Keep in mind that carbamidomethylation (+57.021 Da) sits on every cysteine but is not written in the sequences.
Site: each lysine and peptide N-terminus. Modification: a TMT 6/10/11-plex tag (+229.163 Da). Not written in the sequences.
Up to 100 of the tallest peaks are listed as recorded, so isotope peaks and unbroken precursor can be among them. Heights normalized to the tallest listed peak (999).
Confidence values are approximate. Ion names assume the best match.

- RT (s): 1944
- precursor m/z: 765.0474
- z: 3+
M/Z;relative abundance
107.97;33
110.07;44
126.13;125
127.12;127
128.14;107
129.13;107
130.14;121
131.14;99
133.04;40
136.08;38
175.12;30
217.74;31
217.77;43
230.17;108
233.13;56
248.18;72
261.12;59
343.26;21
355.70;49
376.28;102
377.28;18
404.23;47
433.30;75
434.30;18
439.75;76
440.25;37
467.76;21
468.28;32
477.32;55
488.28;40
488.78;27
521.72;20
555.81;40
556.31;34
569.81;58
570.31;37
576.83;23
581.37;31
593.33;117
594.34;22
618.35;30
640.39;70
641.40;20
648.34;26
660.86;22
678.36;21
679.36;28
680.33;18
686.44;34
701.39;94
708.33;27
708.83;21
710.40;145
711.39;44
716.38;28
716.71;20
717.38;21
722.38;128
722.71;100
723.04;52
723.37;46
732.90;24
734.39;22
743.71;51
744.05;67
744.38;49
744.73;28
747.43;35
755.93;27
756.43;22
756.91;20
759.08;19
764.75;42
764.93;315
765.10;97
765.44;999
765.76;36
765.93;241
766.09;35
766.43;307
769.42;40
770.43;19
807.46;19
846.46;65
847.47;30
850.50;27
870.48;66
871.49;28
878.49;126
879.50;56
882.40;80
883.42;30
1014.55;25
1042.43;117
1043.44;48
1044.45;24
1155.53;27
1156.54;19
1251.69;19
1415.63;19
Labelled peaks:
Imm-H: 110.07
tag reporter: 126.13
tag reporter: 127.12
tag reporter: 128.14
tag reporter: 129.13
tag reporter: 130.14
tag reporter: 131.14
Imm-C(cam): 133.04
Imm-Y: 136.08
tag ion: 230.17
int PY-28: 233.13
int PY: 261.12
b4^2+: 355.70
y1: 376.28
b5^2+: 404.23
y2: 433.30
y2 isotope: 434.30
b6^2+: 439.75
b6^2+ isotope: 440.25
b2: 468.28
b7^2+: 488.28
b7^2+ isotope: 488.78
y6^2+: 521.72
b8^2+: 569.81
b8^2+ isotope: 570.31
b3: 581.37
y3: 593.33
y3 isotope: 594.34
y9^2+: 708.33
y9^2+ isotope: 708.83
b4: 710.40
y4: 722.38
y4 isotope: 723.37
b5: 807.46
a6: 850.50
b6: 878.49
b6 isotope: 879.50
y5: 882.40
y6: 1042.43
y6 isotope: 1043.44
y7: 1155.53
y7 isotope: 1156.54
b9: 1251.69
y9: 1415.63
ID: THLEPAPYICCECGK (prob. 0.99)
Modified residues: only the fixed ones
Molecular formula: C93[13C]8H159N23[15N]2O29S3
Neutral mass: 2292.120 Da
Order not shown by the fragments: T1-H2

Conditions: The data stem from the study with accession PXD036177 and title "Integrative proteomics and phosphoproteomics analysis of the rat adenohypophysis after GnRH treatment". The sample analysed here came from Rattus norvegicus. Recorded for this sample: material: adenohypophysis; multiplexed conditions: negative control and GnRH (gonadorelin) treated. Peptides were produced with trypsin as the protease. The instrument in this experiment was Q Exactive HF; ions were fragmented by HCD.